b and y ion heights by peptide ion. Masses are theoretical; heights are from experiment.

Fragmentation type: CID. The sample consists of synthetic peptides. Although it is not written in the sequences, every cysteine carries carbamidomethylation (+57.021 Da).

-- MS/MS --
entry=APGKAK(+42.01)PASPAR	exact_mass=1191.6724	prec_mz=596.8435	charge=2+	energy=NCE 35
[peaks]
169.097  10 b2
175.119  40 y1
226.119  40 b3
246.156  20 y2
299.669  10 y6^2+
343.209  160 y3
346.708  10 b7^2+
354.214  290 b4
382.227  10 b8^2+
425.251  170 b5
425.743  40 b9^2+
430.241  120 y4
474.269  70 b10^2+
484.288  490 y9^2+
501.278  50 y5
509.788  90 b11^2+
512.799  930 y10^2+
561.325  910 y11^2+
692.409  60 b7
763.446  60 b8
768.436  680 y7
839.473  1000 y8
850.478  140 b9
967.568  70 y9
1018.568  60 b11
1024.590  220 y10

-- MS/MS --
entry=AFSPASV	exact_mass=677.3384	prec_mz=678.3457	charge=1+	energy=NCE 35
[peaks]
205.118  20 y2
276.155  30 y3
373.208  1000 y4
403.198  20 b4
460.240  370 y5
474.235  180 b5
561.267  510 b6
607.309  10 y6

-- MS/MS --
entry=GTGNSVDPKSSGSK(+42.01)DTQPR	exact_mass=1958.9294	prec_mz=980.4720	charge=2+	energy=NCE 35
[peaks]
501.278  90 y4
516.241  20 b6
616.305  20 y5
631.268  170 b7
665.341  120 y12^2+
722.855  20 y13^2+
728.321  20 b8
815.905  40 y15^2+
844.890  10 b17^2+
873.442  10 y7
893.416  10 b18^2+
930.464  40 y8
1017.496  60 y9
1030.480  10 b11
1104.528  90 y10
1232.623  10 y11
1329.676  1000 y12
1344.639  10 b14
1444.703  40 y13
1459.666  40 b15
1560.714  20 b16
1688.772  10 b17

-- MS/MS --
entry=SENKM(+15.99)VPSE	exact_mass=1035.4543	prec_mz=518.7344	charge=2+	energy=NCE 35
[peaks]
217.082  60 b2
235.092  50 y2
332.145  860 y3
401.692  90 b7^2+
410.697  40 y7^2+
431.214  50 y4
445.208  120 b8^2+
459.220  20 b4
475.218  20 y8^2+
578.249  10 y5
606.255  40 b5
705.324  1000 b6
706.344  290 y6
802.376  20 b7
820.387  190 y7
889.408  50 b8

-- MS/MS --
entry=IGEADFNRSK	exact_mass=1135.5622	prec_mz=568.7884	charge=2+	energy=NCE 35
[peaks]
171.113  73 b2
234.145  62 y2
300.155  146 b3
326.182  83 y5^2+
371.193  83 b4
383.696  52 y6^2+
390.246  83 y3
419.214  385 y7^2+
452.220  10 b8^2+
483.736  417 y8^2+
486.219  292 b5
495.736  31 b9^2+
504.289  250 y4
512.246  1000 y9^2+
633.288  83 b6
651.357  740 y5
747.331  21 b7
766.384  479 y6
837.421  458 y7
903.432  135 b8
966.464  83 y8
990.464  135 b9
1023.485  135 y9

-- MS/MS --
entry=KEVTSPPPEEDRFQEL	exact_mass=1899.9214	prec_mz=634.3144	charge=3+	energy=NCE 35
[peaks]
229.634  10 b4^2+
261.145  40 y2
321.676  20 b6^2+
357.213  10 b3
370.203  40 b7^2+
389.203  20 y3
418.729  20 b8^2+
458.261  20 b4
483.251  40 b9^2+
536.271  40 y4
545.293  110 b5
547.772  70 b10^2+
581.772  40 y9^2+
605.285  20 b11^2+
642.346  40 b6
678.825  130 y11^2+
683.336  140 b12^2+
692.373  10 y5
722.341  20 y12^2+
739.398  10 b7
756.870  180 b13^2+
772.865  20 y13^2+
807.400  30 y6
820.899  840 b14^2+
822.399  260 y14^2+
885.421  1000 b15^2+
886.921  350 y15^2+
936.442  30 y7
965.494  10 b9
1162.537  30 y9

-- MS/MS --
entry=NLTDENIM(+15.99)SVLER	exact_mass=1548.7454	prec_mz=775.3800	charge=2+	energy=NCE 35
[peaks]
228.134  44 b2
304.162  156 y2
329.182  67 b3
417.246  1000 y3
444.209  44 b4
489.258  44 y8^2+
516.314  156 y4
553.779  22 y9^2+
573.251  111 b5
603.346  311 y5
611.293  89 y10^2+
661.816  311 y11^2+
687.294  133 b6
718.359  355 y12^2+
750.381  489 y6
800.378  244 b7
863.466  156 y7
947.414  133 b8
977.508  378 y8
1034.446  111 b9
1106.551  244 y9
1133.514  600 b10
1221.578  400 y10
1246.598  89 b11
1322.626  467 y11
1375.641  156 b12

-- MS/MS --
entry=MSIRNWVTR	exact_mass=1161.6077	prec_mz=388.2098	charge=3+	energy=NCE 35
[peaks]
219.080  60 b2
276.167  110 y2
281.161  10 y4^2+
375.235  100 y3
394.697  70 b6^2+
416.233  60 y6^2+
444.231  20 b7^2+
472.775  280 y7^2+
488.265  10 b4
516.291  1000 y8^2+
602.308  10 b5

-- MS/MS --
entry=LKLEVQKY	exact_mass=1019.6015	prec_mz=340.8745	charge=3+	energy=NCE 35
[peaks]
182.081  80 y1
219.621  60 y3^2+
242.186  130 b2
269.155  340 y4^2+
292.194  220 b5^2+
310.176  70 y2
356.224  20 b6^2+
390.219  260 y6^2+
420.271  140 b7^2+
438.235  340 y3
454.266  1000 y7^2+
484.313  150 b4
537.303  120 y4
583.381  20 b5
711.440  10 b6

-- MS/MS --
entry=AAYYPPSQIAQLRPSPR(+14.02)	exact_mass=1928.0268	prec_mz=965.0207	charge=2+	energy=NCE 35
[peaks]
286.187  20 y2
306.145  60 b3
469.208  50 b4
470.272  300 y4
526.322  50 y9^2+
566.261  40 b5
590.352  40 y10^2+
626.373  30 y5
633.867  20 y11^2+
663.314  10 b6
682.394  50 y12^2+
730.388  1000 b13^2+
739.457  80 y6
750.346  20 b7
778.915  20 b14^2+
812.452  210 y14^2+
822.431  20 b15^2+
867.516  20 y7
870.957  30 b16^2+
878.404  60 b8
893.984  180 y15^2+
929.502  120 y16^2+
938.553  120 y8
991.488  80 b9
1051.637  30 y9
1062.526  20 b10
1179.696  20 y10
1266.728  20 y11
1303.668  30 b12
1363.781  100 y12
1459.769  240 b13
1460.833  390 y13
1643.854  40 b15
1740.907  30 b16

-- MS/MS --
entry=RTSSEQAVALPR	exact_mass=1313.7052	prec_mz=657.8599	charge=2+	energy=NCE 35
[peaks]
258.156  16 b2
272.172  210 y2
345.188  48 b3
380.683  161 b7^2+
385.256  97 y3
430.217  97 b8^2+
432.220  48 b4
456.293  194 y4
465.736  81 b9^2+
485.769  97 y9^2+
522.278  32 b10^2+
529.285  65 y10^2+
555.361  129 y5
561.263  419 b5
570.804  32 b11^2+
579.809  16 y11^2+
626.398  306 y6
689.321  113 b6
754.457  677 y7
760.358  226 b7
859.427  226 b8
883.500  81 y8
930.464  548 b9
970.532  129 y9
1043.548  1000 b10
1057.564  290 y10
1140.601  290 b11
1158.611  581 y11

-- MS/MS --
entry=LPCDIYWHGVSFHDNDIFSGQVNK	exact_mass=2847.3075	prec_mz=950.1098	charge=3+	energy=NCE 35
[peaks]
360.224  26 y3
371.175  51 b3
486.202  231 b4
543.247  51 b8^2+
545.304  103 y5
561.283  51 y10^2+
599.286  128 b5
618.796  26 y11^2+
621.292  51 b10^2+
632.336  256 y6
664.808  51 b11^2+
687.326  282 y12^2+
738.342  51 b12^2+
760.860  51 y13^2+
762.349  205 b6
779.405  462 y7
804.376  462 y14^2+
806.872  128 b13^2+
853.910  128 y15^2+
864.385  333 b14^2+
882.421  539 y16^2+
892.489  513 y8
921.407  231 b15^2+
978.920  282 b16^2+
1007.516  128 y9
1035.462  487 b17^2+
1043.990  693 y18^2+
1085.487  231 b8
1108.997  359 b18^2+
1121.559  333 y10
1125.522  1000 y19^2+
1142.509  77 b9
1152.513  128 b19^2+
1181.023  154 b20^2+
1182.064  359 y20^2+
1236.585  359 y11
1239.577  462 y21^2+
1241.577  282 b10
1245.053  256 b21^2+
1294.587  410 b22^2+
1319.593  744 y22^2+
1328.609  51 b11
1351.608  205 b23^2+
1368.119  103 y23^2+
1373.644  103 y12
1475.678  103 b12
1520.713  51 y13
1607.745  51 y14

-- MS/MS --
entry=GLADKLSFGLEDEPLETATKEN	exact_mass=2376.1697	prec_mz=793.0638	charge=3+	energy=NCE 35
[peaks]
262.103  30 y2
357.177  20 b4
390.198  110 y3
453.232  20 y8^2+
485.272  30 b5
491.246  180 y4
501.759  340 y9^2+
562.283  180 y5
566.280  80 y10^2+
598.356  90 b6
623.794  80 y11^2+
663.331  300 y6
685.388  120 b7
688.341  330 b13^2+
736.867  100 b14^2+
744.857  80 y13^2+
773.368  150 y14^2+
832.456  140 b8
846.902  120 y15^2+
857.930  300 b16^2+
889.478  40 b9
890.418  90 y16^2+
905.457  50 y8
908.454  170 b17^2+
943.973  230 b18^2+
946.960  30 y17^2+
994.497  300 b19^2+
1002.562  430 b10
1011.007  30 y18^2+
1058.544  550 b20^2+
1068.521  40 y19^2+
1104.039  80 y20^2+
1123.065  1000 b21^2+
1131.604  110 b11
1246.631  80 b12
1375.674  170 b13